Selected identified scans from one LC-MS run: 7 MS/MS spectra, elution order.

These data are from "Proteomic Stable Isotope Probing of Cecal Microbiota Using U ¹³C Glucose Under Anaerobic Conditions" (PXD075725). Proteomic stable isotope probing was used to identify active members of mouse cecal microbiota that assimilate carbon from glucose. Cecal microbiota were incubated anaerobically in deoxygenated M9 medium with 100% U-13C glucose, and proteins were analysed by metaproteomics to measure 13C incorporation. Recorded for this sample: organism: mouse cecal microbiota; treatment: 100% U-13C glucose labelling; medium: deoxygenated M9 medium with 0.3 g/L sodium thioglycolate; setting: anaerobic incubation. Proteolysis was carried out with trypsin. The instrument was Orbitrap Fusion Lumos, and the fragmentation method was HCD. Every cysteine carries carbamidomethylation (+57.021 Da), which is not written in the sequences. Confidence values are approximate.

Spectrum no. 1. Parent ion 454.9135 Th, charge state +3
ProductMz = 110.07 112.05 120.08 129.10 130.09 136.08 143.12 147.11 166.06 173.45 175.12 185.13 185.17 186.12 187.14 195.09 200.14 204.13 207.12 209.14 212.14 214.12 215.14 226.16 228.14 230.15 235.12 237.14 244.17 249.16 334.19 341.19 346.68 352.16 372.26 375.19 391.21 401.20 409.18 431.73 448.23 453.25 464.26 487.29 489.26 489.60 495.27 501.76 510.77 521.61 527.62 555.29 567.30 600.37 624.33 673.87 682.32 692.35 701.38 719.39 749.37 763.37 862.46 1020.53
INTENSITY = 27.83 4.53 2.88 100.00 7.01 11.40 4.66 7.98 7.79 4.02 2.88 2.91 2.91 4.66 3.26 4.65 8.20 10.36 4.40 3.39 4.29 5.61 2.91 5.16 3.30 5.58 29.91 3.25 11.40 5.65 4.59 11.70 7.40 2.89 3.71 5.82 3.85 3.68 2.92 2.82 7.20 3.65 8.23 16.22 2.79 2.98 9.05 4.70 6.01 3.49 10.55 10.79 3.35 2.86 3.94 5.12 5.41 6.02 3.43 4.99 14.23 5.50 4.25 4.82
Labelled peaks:
m/z 147.11: y1+
m/z 244.17: y2+
m/z 372.26: y3+
m/z 487.29: y4+
m/z 600.37: y5+
m/z 763.37: b7+
m/z 129.10: y1-H2O+
m/z 130.09: y1-NH3+
m/z 226.16: y2-H2O+
m/z 136.08: immonium Y
Rank 1: KYIEDGGIDKPK
Conf.: good, 90%
Formula: C61H99N15O20
Order not shown by the fragments: K1-G7

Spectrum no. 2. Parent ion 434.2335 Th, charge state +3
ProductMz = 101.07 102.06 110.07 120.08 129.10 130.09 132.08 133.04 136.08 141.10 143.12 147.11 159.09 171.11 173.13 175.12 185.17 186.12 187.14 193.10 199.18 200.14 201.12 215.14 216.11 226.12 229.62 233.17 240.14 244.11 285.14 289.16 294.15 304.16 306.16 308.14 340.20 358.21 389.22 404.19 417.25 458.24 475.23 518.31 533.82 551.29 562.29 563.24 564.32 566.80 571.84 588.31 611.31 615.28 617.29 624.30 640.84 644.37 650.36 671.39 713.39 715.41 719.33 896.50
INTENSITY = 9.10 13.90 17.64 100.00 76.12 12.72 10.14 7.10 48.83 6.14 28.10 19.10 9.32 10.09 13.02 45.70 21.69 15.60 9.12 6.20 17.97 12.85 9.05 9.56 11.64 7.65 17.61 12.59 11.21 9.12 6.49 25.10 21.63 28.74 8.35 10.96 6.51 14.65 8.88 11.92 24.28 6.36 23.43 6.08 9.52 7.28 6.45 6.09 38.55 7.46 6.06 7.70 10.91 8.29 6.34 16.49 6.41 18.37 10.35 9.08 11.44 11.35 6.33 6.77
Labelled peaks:
m/z 175.12: y1+
m/z 289.16: y2+
m/z 404.19: y3+
m/z 475.23: y4+
m/z 588.31: y5+
m/z 713.39: b7+
m/z 101.07: a2+
m/z 102.06: immonium E
Rank 1: AGEKVVEIADNR
Conf.: good, 90%
Formula: C54H93N17O20
Order not shown by the fragments: A1-E7

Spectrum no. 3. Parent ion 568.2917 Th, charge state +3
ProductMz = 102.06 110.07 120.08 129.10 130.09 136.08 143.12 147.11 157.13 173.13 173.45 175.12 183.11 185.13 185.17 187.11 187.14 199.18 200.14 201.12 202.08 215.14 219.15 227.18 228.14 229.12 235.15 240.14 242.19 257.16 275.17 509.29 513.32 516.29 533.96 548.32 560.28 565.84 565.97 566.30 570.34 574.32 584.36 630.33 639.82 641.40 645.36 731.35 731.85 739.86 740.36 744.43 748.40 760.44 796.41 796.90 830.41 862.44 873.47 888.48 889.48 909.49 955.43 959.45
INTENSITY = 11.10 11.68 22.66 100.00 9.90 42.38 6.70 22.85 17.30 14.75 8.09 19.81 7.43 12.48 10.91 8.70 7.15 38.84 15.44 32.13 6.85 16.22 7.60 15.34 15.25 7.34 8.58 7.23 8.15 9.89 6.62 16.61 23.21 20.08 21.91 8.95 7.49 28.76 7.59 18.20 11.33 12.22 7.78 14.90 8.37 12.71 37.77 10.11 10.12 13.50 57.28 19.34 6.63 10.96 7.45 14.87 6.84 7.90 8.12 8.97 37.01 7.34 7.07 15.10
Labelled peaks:
m/z 147.11: y1+
m/z 275.17: y2+
m/z 574.32: y5+
m/z 645.36: y6+
m/z 744.43: y7+
m/z 873.47: y8+
m/z 830.41: b8+
m/z 959.45: b9+
m/z 129.10: y1-H2O+
m/z 130.09: y1-NH3+
m/z 257.16: y2-H2O+
m/z 102.06: immonium E
Rank 1: VKSNASNEEVADALQK
Conf.: good, 90%
Formula: C70H119N21O28
Order not shown by the fragments: V1-E8, D12-L14

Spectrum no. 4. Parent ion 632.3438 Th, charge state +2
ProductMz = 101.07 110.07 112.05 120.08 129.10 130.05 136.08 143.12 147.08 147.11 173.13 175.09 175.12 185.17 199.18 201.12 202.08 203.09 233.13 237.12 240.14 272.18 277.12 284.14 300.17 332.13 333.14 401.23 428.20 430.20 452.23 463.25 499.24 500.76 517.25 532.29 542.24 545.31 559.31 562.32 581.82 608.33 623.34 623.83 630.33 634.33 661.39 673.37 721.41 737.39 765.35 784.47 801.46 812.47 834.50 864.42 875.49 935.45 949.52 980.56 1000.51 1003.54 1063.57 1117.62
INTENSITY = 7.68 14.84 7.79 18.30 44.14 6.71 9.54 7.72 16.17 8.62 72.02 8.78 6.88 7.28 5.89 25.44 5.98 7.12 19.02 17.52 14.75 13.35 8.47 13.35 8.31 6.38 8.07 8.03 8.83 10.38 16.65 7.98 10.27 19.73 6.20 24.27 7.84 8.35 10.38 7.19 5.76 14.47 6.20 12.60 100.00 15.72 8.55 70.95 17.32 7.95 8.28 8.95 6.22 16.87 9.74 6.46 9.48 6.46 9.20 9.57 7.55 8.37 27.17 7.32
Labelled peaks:
m/z 147.08: y1+
m/z 284.14: y2+
m/z 452.23: y4+
m/z 608.33: y5+
m/z 721.41: y6+
m/z 834.50: y7+
m/z 949.52: y8+
m/z 1063.57: y9+
m/z 532.29: y9++
m/z 581.82: y10++
m/z 201.12: b2+
m/z 430.20: b4+
m/z 812.47: b7+
m/z 980.56: b9+
m/z 1117.62: b10+
m/z 559.31: b10++
m/z 130.05: y1-NH3+
m/z 173.13: a2+
m/z 784.47: a7+
m/z 623.34: prec-H2O++
m/z 623.83: prec-NH3++
m/z 101.07: immonium Q
m/z 110.07: immonium H
Rank 1: TVNDLLRPAHQ
Conf.: firm, 99%
Formula: C54H90N18O17
Order not shown by the fragments: P8-A9

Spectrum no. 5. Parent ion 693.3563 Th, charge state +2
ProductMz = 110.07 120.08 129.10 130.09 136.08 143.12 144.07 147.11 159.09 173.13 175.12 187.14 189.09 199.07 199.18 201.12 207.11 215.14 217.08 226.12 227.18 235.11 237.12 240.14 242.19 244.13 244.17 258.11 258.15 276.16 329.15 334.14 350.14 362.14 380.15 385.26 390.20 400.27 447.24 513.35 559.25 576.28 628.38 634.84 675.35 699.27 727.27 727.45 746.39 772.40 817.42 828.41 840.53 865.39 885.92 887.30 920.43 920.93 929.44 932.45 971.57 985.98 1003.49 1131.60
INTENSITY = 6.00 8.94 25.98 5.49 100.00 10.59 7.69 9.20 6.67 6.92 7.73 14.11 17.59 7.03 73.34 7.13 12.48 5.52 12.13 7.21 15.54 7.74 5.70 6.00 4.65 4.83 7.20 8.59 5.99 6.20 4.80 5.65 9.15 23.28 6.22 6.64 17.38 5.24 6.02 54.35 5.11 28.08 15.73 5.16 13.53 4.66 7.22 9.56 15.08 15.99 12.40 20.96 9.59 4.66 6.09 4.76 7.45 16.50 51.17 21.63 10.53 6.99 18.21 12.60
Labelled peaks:
m/z 147.11: y1+
m/z 447.24: y4+
m/z 675.35: y6+
m/z 772.40: y7+
m/z 244.13: b2+
m/z 129.10: y1-H2O+
m/z 130.09: y1-NH3+
m/z 226.12: b2-H2O+
m/z 159.09: immonium W
Rank 1: DKQEIPLDWGGK
Conf.: good, 90%
Formula: C62H96N16O20
Order not shown by the fragments: D1-K2, Q3-I5, L7-D8, W9-G11
Another precursor seems to contribute: DTYADAAVWNEK (2+), giving b2+ 217.08, y2+ 276.16, b3+ 380.15, y3+ 390.20, y4+ 576.28, y6+ 746.39, y7+ 817.42, y8+ 932.45, y9+ 1003.49

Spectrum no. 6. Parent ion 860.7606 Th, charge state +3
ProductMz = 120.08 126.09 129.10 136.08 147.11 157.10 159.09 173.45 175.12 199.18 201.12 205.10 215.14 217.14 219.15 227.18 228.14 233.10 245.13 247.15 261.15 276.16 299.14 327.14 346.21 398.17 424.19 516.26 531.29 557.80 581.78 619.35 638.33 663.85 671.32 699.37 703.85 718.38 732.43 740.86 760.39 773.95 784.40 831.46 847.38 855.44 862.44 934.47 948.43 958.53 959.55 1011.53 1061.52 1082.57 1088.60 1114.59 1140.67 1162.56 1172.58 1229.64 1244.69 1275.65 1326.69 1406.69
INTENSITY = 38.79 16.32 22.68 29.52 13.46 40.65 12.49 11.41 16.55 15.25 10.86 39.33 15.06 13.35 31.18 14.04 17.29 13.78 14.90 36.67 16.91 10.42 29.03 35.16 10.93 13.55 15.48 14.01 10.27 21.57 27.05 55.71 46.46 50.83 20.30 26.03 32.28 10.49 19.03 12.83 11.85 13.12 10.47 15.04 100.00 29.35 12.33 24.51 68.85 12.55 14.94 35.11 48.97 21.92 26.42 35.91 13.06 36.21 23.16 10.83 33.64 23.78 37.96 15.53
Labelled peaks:
m/z 175.12: y1+
m/z 847.38: y7+
m/z 424.19: y7++
m/z 948.43: y8+
m/z 1061.52: y9+
m/z 934.47: b8+
m/z 516.26: b9++
m/z 1162.56: b10+
m/z 581.78: b10++
m/z 1275.65: b11+
m/z 638.33: b11++
m/z 1406.69: b12+
m/z 703.85: b12++
m/z 760.39: b13++
m/z 136.08: immonium Y
Rank 1: ALSDRYDLPMIMLITPETSEER
Conf.: good, 90%
Formula: C111H182N28O38S2
Order not shown by the fragments: A1-L8, P16-E21

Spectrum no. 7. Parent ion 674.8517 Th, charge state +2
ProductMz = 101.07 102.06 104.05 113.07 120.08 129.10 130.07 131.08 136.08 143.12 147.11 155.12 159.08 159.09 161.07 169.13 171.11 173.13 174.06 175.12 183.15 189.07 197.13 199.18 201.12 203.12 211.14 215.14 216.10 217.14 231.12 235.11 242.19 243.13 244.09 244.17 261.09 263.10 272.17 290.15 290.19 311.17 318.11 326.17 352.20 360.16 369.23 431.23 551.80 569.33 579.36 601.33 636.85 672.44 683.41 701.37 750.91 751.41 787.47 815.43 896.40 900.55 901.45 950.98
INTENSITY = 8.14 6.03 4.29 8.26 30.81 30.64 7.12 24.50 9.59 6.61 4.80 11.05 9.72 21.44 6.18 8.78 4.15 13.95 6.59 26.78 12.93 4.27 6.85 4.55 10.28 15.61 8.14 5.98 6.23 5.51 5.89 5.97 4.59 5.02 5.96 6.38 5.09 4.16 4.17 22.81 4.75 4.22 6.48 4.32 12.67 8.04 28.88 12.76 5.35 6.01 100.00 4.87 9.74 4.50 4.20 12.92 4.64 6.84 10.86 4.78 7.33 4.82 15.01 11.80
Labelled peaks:
m/z 175.12: y1+
m/z 672.44: y6+
m/z 787.47: y7+
m/z 900.55: y8+
m/z 189.07: b2+
m/z 318.11: b3+
m/z 161.07: a2+
m/z 102.06: immonium E
m/z 104.05: immonium M
Rank 1: GMEMLDALLSLR
Conf.: good, 90%
Formula: C57H101N15O18S2
Order not shown by the fragments: G1-M2, A7-L11